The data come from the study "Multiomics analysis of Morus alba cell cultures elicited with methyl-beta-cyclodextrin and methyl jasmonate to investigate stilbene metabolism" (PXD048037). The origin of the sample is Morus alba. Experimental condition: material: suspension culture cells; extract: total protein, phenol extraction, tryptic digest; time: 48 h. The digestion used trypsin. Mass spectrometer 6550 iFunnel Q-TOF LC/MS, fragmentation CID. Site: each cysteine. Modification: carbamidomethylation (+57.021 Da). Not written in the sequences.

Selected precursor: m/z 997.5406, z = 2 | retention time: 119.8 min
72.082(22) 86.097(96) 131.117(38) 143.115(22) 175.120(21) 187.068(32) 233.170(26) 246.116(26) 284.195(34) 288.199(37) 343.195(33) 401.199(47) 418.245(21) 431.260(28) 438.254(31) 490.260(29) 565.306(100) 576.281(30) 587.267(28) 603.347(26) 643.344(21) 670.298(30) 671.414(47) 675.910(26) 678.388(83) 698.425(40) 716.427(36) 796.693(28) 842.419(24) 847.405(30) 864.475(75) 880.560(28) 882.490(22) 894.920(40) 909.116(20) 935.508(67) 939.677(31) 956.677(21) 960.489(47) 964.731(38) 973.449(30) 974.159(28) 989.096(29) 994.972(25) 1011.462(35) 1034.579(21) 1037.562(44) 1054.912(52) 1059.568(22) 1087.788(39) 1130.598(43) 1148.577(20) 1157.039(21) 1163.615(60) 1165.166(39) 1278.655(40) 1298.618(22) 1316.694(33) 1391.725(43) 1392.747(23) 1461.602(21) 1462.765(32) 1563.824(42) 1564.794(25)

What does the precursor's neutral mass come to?
1993.067 Da, found by subtracting 1.00728 from the m/z and multiplying the difference by 2.

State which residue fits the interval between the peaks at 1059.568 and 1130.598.
A difference of 71.030 is observed; it matches alanine (A), residue mass 71.037.

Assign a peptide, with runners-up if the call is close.
GIIFTALDEVAWLYNIR (high)

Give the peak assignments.
175.120 (y(1)+); 288.199 (y(2)+); 565.306 (y(4)+); 678.388 (y(5)+); 864.475 (y(6)+); 935.508 (y(7)+); 1034.579 (y(8)+); 1163.615 (y(9)+); 1278.655 (y(10)+); 1391.725 (y(11)+); 1462.765 (y(12)+); 1563.824 (y(13)+); 284.195 (b(3)+); 431.260 (b(4)+); 603.347 (b(6)+); 716.427 (b(7)+); 960.489 (b(9)+); 1059.568 (b(10)+); 1130.598 (b(11)+); 1316.694 (b(12)+); 698.425 (b(7)-H2O+); 143.115 (a(2)+); 401.199 (internal TALD); 72.082 (immonium V); 86.097 (immonium L/I)

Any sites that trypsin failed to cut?
Zero.

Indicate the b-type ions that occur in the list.
b3, b4, b6, b7, b9, b10, b11 and b12.